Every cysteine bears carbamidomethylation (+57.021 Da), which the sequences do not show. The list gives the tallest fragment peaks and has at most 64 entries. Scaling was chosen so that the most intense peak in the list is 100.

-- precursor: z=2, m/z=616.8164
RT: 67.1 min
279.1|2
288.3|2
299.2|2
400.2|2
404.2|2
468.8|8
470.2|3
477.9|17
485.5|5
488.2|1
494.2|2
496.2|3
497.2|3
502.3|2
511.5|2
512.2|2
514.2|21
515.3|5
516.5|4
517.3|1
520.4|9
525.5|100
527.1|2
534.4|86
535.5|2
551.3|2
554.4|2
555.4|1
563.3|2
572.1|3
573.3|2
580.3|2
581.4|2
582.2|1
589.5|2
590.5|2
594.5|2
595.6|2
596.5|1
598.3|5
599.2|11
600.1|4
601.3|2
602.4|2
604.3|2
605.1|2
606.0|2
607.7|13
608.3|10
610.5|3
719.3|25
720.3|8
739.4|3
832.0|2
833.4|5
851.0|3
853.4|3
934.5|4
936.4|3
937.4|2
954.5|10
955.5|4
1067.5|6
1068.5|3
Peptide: QAVTNPQNTLF
How sure: firm, 99%
Modifications: none
Calculated monoisotopic mass: 1231.6197 Da
Precursor error: -1.2 ppm
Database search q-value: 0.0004
From protein: Chaperone protein DnaK (dnaK, P0A6Z0)
Residues: 57-67
Observed mass: 1231.618 Da
Peptide ends: one end was not made by the enzyme
Peak annotations:
- y6, 719.3
- b5, 514.2
- prec-18^2, 607.7
- b9, 954.5
- y6 M+1, 720.3
- b10, 1067.5
- b5 M+1, 515.3
- y7, 833.4
- b9 M+1, 955.5
- y8, 934.5
- b9-18, 936.4
- b10 M+1, 1068.5
- b7, 739.4
- b5-18, 496.2
- b8, 853.4
- y2, 279.1
- y4, 494.2
- y5-18, 604.3

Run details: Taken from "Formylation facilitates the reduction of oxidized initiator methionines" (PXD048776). Sample species: Escherichia coli. Sample details: method: C18 nanoLC, Orbitrap Fusion Lumos, positive mode, DDA CID. Proteolytic enzyme: trypsin. Fragmented using CID. The fragment scans are low resolution (about ±0.5 m/z).